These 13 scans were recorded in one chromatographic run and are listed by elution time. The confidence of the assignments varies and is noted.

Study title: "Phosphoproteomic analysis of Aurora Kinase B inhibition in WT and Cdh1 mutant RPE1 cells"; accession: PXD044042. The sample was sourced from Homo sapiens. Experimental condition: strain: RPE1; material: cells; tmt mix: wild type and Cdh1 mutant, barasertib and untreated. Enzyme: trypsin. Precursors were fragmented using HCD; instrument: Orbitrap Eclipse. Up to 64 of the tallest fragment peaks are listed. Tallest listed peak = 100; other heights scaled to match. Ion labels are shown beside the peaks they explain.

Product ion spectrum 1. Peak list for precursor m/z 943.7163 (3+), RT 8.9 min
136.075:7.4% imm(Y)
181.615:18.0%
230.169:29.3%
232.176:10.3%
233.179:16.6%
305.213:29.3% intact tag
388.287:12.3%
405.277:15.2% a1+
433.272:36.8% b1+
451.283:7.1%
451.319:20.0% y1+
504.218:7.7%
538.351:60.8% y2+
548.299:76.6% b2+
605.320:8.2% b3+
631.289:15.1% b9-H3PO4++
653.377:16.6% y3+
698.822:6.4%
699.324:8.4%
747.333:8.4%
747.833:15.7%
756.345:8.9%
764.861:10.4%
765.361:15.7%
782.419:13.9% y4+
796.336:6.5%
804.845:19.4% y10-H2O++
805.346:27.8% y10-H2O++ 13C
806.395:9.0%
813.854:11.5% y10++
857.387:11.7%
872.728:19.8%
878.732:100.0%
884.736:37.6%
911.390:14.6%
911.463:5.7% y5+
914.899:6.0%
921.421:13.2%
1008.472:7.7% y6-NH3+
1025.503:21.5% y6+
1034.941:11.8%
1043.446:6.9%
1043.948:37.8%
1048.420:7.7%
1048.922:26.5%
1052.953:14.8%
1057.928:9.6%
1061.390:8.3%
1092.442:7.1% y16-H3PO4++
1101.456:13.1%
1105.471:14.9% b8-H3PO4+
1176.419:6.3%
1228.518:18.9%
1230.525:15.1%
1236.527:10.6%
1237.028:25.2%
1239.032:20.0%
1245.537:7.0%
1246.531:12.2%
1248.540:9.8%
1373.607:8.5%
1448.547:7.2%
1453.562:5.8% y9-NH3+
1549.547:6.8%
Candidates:
1) (tmtpro)-QN(deam)GS(ph)NDSDRY(ph)SDNEEDSK(tmtpro) (highly likely, 90%)
Mods: a TMTpro tag on the N-terminus, deamidation on N2, phosphorylation on S4, phosphorylation on Y10 and a TMTpro tag on K18; Precursor neutral mass: 2828.127 Da; Residues whose order the peaks leave open: S4-D8, R9-D12

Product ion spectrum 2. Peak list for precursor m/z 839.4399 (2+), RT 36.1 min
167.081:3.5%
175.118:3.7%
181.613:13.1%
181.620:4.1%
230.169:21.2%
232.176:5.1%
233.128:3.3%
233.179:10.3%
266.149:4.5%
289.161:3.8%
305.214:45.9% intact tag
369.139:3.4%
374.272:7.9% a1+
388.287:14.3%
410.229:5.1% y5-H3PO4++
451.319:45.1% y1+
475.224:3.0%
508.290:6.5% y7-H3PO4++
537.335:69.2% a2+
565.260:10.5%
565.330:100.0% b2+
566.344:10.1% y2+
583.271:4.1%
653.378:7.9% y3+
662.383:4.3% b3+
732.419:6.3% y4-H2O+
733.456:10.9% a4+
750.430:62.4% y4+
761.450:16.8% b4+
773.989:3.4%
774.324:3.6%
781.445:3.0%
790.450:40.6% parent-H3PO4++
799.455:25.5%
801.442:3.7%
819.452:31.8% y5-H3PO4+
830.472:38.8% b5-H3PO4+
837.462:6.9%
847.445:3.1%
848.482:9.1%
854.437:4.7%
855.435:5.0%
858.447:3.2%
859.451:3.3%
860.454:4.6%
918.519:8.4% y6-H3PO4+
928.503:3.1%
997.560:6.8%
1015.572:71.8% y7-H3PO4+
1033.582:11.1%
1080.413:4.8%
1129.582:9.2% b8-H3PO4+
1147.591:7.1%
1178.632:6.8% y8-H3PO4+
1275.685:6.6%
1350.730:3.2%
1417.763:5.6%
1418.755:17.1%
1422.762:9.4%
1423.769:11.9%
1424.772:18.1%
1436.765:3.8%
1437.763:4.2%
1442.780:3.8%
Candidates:
1) (tmtpro)-PYPVS(ph)PSDK(tmtpro) (almost certain, 99%)
Mods: a TMTpro tag on the N-terminus, phosphorylation on S5 and a TMTpro tag on K9; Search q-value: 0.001; Precursor neutral mass: 1676.865 Da; Residues whose order the peaks leave open: P1-Y2

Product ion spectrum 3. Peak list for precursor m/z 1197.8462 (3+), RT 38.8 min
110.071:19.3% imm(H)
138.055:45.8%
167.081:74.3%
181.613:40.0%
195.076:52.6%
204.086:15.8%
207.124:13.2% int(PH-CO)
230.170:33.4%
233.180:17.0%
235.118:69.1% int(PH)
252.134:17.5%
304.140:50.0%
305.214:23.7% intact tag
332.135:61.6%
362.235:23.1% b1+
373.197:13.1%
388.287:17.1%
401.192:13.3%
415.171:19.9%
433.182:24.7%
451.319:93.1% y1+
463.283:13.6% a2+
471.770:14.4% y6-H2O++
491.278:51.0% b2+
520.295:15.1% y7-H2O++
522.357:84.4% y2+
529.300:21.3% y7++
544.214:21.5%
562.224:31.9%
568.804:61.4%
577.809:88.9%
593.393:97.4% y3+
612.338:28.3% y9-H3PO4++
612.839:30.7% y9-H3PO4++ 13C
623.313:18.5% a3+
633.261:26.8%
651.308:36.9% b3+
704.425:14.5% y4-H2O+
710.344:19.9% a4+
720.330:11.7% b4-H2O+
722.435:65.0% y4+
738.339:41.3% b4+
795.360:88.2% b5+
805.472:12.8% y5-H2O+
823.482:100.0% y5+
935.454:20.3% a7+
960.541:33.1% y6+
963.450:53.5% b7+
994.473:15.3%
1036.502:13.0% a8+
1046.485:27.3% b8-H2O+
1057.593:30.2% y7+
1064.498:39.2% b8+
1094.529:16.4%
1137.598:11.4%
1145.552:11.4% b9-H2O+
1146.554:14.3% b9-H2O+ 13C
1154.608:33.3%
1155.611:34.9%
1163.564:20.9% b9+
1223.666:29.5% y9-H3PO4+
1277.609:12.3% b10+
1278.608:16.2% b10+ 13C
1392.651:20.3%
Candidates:
1) (tmtpro)-GEC(cam)SGPATVNNS(ph)SDTES(ph)IPS(ph)PHTEAAK(tmtpro) (less likely, 20%)
2) (tmtpro)-GEC(cam)SGPATVNNSS(ph)DTES(ph)IPS(ph)PHTEAAK(tmtpro) (less likely, 20%)
3) (tmtpro)-GEC(cam)SGPATVNNS(ph)S(ph)DTESIPS(ph)PHTEAAK(tmtpro) (less likely, 20%)
4) (tmtpro)-GEC(cam)SGPATVNNS(ph)SDT(ph)ESIPS(ph)PHTEAAK(tmtpro) (less likely, 15%)
Precursor neutral mass: 3590.517 Da

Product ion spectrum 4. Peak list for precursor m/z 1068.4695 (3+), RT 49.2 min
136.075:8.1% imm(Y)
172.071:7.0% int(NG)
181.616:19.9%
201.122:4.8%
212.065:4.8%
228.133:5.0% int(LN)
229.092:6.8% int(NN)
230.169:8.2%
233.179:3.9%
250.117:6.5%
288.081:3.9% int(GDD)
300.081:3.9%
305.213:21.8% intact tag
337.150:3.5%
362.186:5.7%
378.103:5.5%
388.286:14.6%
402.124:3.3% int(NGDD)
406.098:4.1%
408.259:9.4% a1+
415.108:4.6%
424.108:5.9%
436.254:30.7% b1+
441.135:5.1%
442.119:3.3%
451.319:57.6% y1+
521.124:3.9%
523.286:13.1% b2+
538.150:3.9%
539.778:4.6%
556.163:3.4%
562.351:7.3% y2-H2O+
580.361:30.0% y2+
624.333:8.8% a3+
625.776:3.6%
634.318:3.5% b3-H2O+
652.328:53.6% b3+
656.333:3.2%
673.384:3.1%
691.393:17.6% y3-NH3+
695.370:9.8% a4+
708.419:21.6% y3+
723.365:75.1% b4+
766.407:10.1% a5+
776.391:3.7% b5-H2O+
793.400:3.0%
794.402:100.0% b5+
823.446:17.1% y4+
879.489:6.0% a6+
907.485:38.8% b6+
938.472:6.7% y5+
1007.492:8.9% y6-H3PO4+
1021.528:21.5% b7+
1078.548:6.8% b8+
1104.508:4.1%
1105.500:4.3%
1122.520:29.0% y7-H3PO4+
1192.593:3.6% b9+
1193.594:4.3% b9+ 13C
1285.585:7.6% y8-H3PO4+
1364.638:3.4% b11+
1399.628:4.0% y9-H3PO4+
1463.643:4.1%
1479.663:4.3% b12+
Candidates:
1) (tmtpro)-MSEAALNGNGDDLNNYDS(ph)DDQEK(tmtpro) (almost certain, 99%)
Mods: a TMTpro tag on the N-terminus, phosphorylation on S18 and a TMTpro tag on K23; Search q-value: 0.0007; Precursor neutral mass: 3202.387 Da; Residues whose order the peaks leave open: G10-D11, L13-S18

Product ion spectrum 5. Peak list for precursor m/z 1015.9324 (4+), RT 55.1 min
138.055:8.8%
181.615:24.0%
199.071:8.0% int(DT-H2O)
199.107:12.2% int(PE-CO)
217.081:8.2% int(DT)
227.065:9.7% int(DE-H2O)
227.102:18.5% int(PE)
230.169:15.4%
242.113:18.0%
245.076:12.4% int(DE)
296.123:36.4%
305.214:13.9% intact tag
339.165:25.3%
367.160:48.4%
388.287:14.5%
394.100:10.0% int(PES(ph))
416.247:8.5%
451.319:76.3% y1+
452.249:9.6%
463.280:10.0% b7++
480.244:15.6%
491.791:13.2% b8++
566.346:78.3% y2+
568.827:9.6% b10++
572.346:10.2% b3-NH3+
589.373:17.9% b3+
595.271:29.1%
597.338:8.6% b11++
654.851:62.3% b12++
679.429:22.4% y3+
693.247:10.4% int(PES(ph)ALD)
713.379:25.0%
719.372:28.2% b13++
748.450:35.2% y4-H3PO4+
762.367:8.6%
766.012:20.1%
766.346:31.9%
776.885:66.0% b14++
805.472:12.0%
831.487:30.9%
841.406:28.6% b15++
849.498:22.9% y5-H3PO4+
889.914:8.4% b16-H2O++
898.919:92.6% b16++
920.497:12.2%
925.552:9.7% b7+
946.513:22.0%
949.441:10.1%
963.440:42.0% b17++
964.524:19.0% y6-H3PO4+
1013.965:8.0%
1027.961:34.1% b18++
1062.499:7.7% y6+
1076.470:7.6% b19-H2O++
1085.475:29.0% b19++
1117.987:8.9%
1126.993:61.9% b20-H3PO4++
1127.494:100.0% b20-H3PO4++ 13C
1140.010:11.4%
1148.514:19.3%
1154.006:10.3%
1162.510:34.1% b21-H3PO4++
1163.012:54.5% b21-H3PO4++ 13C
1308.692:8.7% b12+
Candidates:
1) (tmtpro)-GARPPAAGPGGDEDEDEEDT(ph)APES(ph)ALDTS(ph)LDK(tmtpro) (highly likely, 95%)
Mods: a TMTpro tag on the N-terminus, phosphorylation on T20, phosphorylation on S24, phosphorylation on S29 and a TMTpro tag on K32; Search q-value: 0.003; Precursor neutral mass: 4059.700 Da; Residues whose order the peaks leave open: G1-R3, P4-A7, P9-G10, T20-L26, D27-S29

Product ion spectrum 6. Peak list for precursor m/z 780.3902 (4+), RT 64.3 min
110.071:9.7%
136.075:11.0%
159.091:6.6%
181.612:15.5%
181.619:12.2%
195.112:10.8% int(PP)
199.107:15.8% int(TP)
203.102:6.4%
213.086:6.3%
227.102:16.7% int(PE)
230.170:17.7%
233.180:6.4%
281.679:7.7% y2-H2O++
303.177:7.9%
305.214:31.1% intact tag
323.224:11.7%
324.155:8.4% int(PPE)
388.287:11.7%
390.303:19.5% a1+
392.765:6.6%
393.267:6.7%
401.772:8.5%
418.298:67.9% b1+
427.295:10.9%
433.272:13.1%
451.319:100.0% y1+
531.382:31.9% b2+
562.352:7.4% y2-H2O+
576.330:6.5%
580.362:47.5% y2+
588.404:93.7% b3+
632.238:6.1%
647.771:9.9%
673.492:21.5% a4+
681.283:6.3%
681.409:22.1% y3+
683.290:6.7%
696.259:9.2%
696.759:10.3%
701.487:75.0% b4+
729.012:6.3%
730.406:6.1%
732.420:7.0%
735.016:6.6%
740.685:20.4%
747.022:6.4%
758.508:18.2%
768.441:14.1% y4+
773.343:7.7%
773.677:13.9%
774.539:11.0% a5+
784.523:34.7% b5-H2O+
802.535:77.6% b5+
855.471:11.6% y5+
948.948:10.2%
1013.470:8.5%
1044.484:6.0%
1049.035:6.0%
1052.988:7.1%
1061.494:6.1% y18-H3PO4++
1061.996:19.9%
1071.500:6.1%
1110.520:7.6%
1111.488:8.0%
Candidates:
1) (tmtpro)-LLGLTPPEGGAGDRS(ph)EEEASSTEK(tmtpro) (more likely than not, 80%)
2) (tmtpro)-LLGLTPPEGGAGDRSEEEAS(ph)STEK(tmtpro) (less likely, 10%)
Precursor neutral mass: 3117.532 Da

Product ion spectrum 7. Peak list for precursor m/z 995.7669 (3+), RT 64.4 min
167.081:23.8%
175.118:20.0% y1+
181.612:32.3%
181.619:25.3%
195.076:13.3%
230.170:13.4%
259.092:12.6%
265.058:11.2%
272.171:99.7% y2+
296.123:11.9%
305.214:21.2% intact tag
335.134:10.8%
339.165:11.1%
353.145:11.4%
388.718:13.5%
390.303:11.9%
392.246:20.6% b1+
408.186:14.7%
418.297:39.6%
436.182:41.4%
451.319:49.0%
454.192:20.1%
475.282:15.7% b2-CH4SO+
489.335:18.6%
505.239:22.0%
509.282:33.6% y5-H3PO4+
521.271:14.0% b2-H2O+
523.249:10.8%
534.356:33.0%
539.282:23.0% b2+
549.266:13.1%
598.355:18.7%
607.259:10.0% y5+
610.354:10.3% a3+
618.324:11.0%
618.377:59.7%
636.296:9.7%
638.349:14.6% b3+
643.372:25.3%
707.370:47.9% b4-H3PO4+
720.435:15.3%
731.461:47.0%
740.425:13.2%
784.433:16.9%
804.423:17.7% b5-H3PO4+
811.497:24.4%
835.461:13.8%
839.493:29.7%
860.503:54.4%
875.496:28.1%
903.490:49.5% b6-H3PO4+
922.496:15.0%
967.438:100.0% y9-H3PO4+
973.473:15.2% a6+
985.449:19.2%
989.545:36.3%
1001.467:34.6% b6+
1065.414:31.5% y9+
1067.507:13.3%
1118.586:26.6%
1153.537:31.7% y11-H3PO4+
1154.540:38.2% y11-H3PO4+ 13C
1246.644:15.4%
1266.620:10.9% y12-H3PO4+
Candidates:
1) (tmtpro)-SM(ox)VS(ph)PVPS(ph)PTGTISVPNSC(cam)PAS(ph)PR (more likely than not, 80%)
2) (tmtpro)-SM(ox)VS(ph)PVPSPTGT(ph)ISVPNSC(cam)PAS(ph)PR (less likely, 10%)
3) (tmtpro)-SM(ox)VS(ph)PVPSPT(ph)GTISVPNSC(cam)PAS(ph)PR (less likely, 5%)
Precursor neutral mass: 2984.279 Da

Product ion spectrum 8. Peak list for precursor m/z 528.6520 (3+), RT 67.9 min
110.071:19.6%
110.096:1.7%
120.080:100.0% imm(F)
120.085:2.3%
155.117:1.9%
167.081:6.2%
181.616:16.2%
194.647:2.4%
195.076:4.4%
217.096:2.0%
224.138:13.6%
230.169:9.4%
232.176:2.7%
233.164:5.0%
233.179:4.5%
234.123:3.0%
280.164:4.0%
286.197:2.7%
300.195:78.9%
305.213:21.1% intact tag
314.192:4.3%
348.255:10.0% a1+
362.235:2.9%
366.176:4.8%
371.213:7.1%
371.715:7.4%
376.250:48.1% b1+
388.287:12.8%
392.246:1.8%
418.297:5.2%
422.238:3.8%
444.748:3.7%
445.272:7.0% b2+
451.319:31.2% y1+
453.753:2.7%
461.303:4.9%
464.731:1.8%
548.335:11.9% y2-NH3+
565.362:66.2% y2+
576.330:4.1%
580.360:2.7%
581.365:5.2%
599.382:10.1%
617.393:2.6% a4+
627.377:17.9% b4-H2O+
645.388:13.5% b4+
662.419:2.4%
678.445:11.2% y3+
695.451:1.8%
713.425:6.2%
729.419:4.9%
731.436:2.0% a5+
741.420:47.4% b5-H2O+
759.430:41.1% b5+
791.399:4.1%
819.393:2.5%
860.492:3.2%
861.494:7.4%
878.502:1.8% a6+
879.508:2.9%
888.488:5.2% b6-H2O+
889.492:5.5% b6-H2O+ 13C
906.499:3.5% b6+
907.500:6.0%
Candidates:
1) (tmtpro)-AS(-h2o)SLNFLNK(tmtpro) (more likely than not, 65%)
2) (tmtpro)-ASS(-h2o)LNFLNK(tmtpro) (less likely, 20%)
Precursor neutral mass: 1582.934 Da

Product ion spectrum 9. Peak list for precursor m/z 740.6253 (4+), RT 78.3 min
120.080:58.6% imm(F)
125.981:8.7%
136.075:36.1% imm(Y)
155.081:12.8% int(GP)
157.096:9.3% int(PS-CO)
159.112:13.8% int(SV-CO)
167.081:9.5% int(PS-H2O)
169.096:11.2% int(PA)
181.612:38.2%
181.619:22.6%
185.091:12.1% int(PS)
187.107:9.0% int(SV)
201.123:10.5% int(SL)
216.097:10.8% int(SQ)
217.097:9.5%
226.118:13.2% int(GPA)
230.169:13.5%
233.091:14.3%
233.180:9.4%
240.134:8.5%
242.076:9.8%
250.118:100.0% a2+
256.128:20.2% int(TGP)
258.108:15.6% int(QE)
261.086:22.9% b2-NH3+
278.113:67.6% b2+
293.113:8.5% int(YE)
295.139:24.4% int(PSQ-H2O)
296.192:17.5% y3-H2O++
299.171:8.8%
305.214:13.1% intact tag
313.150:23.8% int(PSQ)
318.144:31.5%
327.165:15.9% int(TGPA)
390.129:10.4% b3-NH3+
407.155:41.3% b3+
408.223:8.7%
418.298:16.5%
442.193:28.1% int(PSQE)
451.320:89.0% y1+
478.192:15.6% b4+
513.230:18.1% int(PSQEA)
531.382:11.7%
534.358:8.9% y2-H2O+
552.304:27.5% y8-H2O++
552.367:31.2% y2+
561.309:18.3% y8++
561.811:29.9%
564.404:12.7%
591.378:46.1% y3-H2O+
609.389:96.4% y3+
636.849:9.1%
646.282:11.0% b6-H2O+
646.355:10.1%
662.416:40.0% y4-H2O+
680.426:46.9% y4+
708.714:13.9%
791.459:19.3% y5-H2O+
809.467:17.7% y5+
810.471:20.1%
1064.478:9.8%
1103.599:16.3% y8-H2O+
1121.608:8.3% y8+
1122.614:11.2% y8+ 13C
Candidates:
1) NYEASVDSLTFSVVTGPAPSQEAGTK(tmtpro) (highly likely, 90%)
Mods: a TMTpro tag on K26; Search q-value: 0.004; Precursor neutral mass: 2958.472 Da; Residues whose order the peaks leave open: N1-Y2, S5-A18, P19-Q21

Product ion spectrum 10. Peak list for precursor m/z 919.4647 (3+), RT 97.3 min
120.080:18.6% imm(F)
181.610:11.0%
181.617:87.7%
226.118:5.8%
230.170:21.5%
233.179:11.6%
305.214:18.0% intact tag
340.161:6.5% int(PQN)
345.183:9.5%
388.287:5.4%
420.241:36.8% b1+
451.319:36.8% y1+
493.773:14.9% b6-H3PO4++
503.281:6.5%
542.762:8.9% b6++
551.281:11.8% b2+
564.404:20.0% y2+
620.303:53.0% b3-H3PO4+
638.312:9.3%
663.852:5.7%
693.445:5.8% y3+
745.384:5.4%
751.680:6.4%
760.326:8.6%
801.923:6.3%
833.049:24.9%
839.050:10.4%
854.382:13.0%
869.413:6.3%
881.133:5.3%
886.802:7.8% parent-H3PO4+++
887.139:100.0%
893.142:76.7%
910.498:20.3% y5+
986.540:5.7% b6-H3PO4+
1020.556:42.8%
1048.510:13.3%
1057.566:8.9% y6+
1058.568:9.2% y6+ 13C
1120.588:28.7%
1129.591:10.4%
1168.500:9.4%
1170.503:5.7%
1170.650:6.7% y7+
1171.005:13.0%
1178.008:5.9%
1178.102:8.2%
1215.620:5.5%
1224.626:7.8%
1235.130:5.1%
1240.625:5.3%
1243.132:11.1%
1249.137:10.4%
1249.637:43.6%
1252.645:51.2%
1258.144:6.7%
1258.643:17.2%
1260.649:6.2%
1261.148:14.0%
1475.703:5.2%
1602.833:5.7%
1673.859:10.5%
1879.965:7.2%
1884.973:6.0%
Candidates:
1) (tmtpro)-DMS(ph)PLRPQNYLFGC(cam)ELK(tmtpro) (almost certain, 99%)
Mods: a TMTpro tag on the N-terminus, phosphorylation on S3, carbamidomethylation on C14 and a TMTpro tag on K17; Precursor neutral mass: 2755.372 Da; Residues whose order the peaks leave open: S3-R6, P7-Y10, G13-C14

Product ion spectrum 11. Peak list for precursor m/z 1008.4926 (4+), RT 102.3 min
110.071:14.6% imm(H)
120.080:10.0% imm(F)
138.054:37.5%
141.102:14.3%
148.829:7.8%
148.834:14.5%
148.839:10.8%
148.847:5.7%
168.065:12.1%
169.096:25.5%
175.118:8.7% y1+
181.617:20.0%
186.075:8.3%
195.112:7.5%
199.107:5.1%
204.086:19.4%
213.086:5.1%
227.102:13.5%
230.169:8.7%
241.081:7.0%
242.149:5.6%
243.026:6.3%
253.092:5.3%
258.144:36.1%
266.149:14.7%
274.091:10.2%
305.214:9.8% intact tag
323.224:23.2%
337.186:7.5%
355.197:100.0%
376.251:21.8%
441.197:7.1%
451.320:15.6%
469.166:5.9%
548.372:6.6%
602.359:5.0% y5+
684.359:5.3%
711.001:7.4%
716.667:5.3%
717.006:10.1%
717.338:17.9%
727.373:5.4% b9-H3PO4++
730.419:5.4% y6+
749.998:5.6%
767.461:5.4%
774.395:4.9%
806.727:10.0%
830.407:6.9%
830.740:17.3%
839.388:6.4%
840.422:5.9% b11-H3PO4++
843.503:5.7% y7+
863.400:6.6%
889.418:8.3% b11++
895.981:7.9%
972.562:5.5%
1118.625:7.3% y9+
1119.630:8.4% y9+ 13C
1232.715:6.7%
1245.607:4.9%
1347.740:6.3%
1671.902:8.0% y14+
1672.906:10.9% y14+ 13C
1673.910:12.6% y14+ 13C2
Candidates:
1) (tmtpro)-K(tmtpro)TSDDGGDS(ph)PEHDTDIPEVDLFQLQVNTLR as its M+1 isotope (less likely, 35%)
2) (tmtpro)-K(tmtpro)TS(ph)DDGGDSPEHDTDIPEVDLFQLQVNTLR as its M+1 isotope (less likely, 30%)
3) (tmtpro)-K(tmtpro)T(ph)SDDGGDSPEHDTDIPEVDLFQ(deam)LQVNTLR (less likely, 15%)
4) (tmtpro)-K(tmtpro)T(ph)SDDGGDSPEHDTDIPEVDLFQLQVNTLR as its M+1 isotope (less likely, 10%)
Precursor neutral mass: 4029.941 Da (M+1 peak)

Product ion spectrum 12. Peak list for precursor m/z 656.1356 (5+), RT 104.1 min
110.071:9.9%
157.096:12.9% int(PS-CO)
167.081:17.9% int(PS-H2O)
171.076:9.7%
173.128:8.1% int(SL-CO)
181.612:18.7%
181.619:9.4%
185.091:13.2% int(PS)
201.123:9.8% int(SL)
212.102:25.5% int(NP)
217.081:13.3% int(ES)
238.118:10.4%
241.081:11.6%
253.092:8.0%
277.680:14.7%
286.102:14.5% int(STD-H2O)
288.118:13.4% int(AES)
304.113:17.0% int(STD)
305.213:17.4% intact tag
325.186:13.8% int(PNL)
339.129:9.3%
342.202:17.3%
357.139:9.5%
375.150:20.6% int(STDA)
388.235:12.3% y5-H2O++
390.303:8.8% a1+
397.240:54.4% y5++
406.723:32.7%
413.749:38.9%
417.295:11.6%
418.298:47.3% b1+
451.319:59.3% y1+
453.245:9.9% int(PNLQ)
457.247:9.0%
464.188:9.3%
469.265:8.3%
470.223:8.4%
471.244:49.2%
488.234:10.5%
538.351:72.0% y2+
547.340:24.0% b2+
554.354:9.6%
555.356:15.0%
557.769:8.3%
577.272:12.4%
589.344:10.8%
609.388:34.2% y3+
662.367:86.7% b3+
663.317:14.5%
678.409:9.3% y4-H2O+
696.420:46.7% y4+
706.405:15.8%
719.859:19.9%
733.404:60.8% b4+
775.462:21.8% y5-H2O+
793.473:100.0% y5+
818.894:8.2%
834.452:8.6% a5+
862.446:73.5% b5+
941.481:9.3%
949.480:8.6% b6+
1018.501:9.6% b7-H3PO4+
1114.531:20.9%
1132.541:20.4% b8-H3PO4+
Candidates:
1) (tmtpro)-LEDAESS(ph)NPNLQSLLSTDALPSASK(tmtpro) as its M+1 isotope (more likely than not, 70%)
2) (tmtpro)-LEDAESSNPNLQS(ph)LLSTDALPSASK(tmtpro) as its M+1 isotope (less likely, 10%)
3) (tmtpro)-LEDAESSNPNLQSLLS(ph)TDALPSASK(tmtpro) as its M+1 isotope (less likely, 5%)
Precursor neutral mass: 3275.642 Da (M+1 peak)

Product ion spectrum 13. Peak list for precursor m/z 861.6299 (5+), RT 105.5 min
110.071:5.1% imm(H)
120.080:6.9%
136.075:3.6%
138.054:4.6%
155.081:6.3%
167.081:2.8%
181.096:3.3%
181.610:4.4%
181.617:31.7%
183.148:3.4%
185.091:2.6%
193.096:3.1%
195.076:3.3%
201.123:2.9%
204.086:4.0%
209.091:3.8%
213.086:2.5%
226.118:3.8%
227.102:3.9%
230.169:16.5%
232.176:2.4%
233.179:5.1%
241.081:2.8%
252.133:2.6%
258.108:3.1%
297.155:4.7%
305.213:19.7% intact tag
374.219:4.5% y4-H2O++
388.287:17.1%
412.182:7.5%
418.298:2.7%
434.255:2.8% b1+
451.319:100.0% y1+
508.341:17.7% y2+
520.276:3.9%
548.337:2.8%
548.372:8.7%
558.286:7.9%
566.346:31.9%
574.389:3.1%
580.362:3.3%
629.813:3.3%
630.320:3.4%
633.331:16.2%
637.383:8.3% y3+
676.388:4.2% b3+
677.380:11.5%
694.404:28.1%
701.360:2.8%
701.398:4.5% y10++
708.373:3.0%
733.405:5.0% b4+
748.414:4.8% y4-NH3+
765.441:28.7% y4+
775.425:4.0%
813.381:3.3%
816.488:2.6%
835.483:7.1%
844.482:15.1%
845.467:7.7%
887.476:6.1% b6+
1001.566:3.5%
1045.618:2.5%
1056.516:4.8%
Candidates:
1) (tmtpro)-ELEGPGLLC(cam)MAGHTGPEGPLSDT(ph)PTPPLETVQEGK(tmtpro) as its M+1 isotope (less likely, 35%)
2) (tmtpro)-ELEGPGLLC(cam)MAGHTGPEGPLSDTPT(ph)PPLETVQEGK(tmtpro) as its M+1 isotope (less likely, 35%)
3) (tmtpro)-ELEGPGLLC(cam)MAGHTGPEGPLS(ph)DTPTPPLETVQEGK(tmtpro) as its M+1 isotope (less likely, 15%)
4) (tmtpro)-ELEGPGLLC(cam)MAGHT(ph)GPEGPLSDTPTPPLETVQEGK(tmtpro) as its M+1 isotope (less likely, 10%)
Precursor neutral mass: 4303.113 Da (M+1 peak)